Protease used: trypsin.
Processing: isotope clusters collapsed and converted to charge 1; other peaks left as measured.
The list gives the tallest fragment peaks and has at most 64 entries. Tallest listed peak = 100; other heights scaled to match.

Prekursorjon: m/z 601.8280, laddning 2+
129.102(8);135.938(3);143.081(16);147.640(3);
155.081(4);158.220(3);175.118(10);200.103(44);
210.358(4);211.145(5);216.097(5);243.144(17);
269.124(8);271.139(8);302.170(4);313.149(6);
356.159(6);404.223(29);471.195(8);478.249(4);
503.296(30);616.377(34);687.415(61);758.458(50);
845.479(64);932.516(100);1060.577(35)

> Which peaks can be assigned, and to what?
y1 175.118
y4 404.223
y5 503.296
y6 616.377
y7 687.415
y8 758.458
y9 845.479
y10 932.516
y12 1060.577
b2 143.081
b3 200.103
b4 271.139
a4 243.144
int(GAS) 216.097

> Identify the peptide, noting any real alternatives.
AAGASSAALVSAAR
Probability correct: 0.99